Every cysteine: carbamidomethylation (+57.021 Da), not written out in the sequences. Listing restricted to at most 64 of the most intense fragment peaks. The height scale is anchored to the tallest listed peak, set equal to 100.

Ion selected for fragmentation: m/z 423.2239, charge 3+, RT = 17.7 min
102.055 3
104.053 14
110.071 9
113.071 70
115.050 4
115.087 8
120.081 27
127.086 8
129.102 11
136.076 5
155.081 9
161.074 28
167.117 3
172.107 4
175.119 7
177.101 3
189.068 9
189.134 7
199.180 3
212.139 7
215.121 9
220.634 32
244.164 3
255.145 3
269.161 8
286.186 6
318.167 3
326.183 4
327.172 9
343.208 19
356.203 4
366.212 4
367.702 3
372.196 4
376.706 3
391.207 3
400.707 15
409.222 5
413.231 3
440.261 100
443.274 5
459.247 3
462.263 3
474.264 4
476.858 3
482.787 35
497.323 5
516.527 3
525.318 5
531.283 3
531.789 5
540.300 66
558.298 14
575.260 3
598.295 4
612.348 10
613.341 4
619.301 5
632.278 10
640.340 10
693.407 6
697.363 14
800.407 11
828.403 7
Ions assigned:
440.261 → y4
540.300 → y10++
482.787 → y9++
220.634 → y4++
161.074 → a2
343.208 → y3
104.053 → M immonium
800.407 → a8
632.278 → b6
189.068 → b2
155.081 → internal GP
269.161 → y2-NH3
127.086 → internal GP-CO
828.403 → b8
189.134 → y1
286.186 → y2
693.407 → y7
531.789 → y10-NH3++
326.183 → y3-NH3
172.107 → y3++
575.260 → b5
Peptide matches: {"GMDTR[+14.0157]GPVPGPR[+14.0157]": "fairly high"}
Mods: methylation on R5 and methylation on R12
Calculated mass: 1266.6503 Da
Mass error: -0.3 ppm
Explained intensity: 54%
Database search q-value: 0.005
From protein: Cleavage stimulation factor subunit 2 (CSTF2, P33240)
Position in protein: 464-475
Taxon: Homo sapiens
Precursor neutral mass: 1266.650 Da

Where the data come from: The sample analysed here came from Homo sapiens. The protease used was trypsin. Precursor fragmentation: HCD.